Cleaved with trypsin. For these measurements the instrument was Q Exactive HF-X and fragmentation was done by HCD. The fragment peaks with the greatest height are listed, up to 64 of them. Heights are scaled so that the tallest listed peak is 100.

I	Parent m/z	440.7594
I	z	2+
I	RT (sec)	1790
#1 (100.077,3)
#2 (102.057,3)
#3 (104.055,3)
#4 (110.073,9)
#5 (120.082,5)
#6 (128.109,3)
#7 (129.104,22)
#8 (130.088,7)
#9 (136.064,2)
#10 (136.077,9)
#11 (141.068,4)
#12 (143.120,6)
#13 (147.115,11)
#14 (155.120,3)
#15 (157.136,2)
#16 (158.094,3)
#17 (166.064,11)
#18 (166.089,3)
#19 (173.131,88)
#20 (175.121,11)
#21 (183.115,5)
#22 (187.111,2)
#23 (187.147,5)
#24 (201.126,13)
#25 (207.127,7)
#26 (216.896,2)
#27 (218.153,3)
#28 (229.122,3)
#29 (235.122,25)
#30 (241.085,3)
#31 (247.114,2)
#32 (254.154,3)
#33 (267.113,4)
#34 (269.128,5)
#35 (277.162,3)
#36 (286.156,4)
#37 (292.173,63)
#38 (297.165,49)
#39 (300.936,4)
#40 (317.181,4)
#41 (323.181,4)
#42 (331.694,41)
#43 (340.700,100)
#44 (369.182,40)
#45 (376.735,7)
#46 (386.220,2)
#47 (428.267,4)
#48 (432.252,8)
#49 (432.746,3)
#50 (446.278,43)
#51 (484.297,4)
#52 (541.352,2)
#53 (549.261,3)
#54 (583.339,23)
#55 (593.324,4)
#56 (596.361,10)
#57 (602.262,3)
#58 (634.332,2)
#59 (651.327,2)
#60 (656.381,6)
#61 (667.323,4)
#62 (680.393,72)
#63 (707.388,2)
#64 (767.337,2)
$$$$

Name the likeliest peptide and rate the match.
SIPHGTIR [probable, 95%]

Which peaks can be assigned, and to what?
* 175.121 = y1
* 446.278 = y4
* 583.339 = y5
* 292.173 = y5^2+
* 680.393 = y6
* 340.700 = y6^2+
* 201.126 = b2
* 158.094 = y1-NH3
* 428.267 = y4-H2O
* 331.694 = y6-H2O^2+
* 183.115 = b2-H2O
* 173.131 = a2
* 207.127 = internal-PH-CO
* 235.122 = internal-PH
* 110.073 = imm(H)

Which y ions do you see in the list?
y1, y4, y5 and y6.

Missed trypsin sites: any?
No.

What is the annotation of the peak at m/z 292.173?
That's y5^2+ at m/z 292.173, in other words the last 5 residues (HGTIR), charge 2+.